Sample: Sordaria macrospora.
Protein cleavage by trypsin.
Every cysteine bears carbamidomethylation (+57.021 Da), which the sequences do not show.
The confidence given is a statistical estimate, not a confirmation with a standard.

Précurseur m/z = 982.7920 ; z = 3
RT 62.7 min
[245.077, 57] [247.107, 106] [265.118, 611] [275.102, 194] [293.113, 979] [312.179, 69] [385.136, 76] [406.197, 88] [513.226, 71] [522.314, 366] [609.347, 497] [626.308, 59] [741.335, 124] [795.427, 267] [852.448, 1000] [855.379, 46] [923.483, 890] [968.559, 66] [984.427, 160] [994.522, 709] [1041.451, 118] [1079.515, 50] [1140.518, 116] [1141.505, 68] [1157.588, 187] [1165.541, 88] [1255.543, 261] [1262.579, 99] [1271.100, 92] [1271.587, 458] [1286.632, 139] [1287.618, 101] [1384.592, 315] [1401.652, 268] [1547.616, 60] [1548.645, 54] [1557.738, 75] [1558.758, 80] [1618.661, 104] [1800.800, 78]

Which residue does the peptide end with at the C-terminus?
Residue: arginine (R).

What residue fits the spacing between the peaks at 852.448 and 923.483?
It works out to 71.035, which fits alanine (A) (residue mass 71.037).

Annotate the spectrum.
312.179 [y2 +HR], 522.314 [y4 +PL], 609.347 [y5 +S], 795.427 [y6 +W], 852.448 [y7 +G], 923.483 [y8 +A], 994.522 [y9 +A], 1157.588 [y10 +Y], 1286.632 [y11 +E], 1401.652 [y12 +D], 1557.738 [y14 +GV], 1271.100 [y23²⁺], 293.113 [b2 +EY], 406.197 [b3 +I], 1262.579 [y23-NH3²⁺], 275.102 [b2-H2O], 265.118 [a2], 245.077 [DE internal], 385.136 [PDGD internal]

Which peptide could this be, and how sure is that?
EYIPDGDKLDNEGVDEYAAGWSPLHR (99%)

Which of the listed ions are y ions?
y2, y4, y5, y6, y7, y8, y9, y10, y11, y12, y14 and y23.

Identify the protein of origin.
Putative trihydroxynaphthalene reductase (tih, A7DWM6), residues 222 to 247 (shared; other genes: 1).

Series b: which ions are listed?
b2 and b3.

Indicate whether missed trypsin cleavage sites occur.
1 (after K8).